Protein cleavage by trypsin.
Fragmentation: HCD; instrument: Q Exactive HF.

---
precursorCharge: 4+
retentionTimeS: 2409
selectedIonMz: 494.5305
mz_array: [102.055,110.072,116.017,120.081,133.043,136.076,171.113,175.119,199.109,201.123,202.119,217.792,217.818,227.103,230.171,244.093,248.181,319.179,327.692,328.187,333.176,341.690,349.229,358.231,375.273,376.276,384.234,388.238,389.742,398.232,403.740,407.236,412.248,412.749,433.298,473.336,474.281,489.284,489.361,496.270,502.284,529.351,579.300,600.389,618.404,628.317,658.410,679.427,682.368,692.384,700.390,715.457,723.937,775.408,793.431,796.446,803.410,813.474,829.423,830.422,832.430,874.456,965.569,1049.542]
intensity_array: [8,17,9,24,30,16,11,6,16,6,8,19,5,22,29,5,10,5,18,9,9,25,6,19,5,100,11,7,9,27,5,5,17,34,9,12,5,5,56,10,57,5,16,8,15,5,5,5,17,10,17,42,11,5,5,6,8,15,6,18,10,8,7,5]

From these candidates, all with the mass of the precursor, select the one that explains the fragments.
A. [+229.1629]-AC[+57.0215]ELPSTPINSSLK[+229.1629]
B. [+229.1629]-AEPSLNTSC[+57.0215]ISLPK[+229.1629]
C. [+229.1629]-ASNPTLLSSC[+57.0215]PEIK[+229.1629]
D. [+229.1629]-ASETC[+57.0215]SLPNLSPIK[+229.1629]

C, sequence [+229.1629]-ASNPTLLSSC[+57.0215]PEIK[+229.1629]. Tally of matched b and y ions: 2 for A, 2 for B, 9 for C and 3 for D.

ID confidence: confident, 99%
Fragment assignments: 376.276: y1 | 489.361: y2 | 618.404: y3 | 715.457: y4 | 358.231: y4(2+) | 388.238: b2 | 502.284: b3 | 700.390: b5 | 813.474: b6 | 600.389: y3-H2O | 349.229: y4-H2O(2+) | 682.368: b5-H2O | 796.446: b6-NH3 | 102.055: imm. E | 133.043: imm. C(cam) | 230.171: intact tag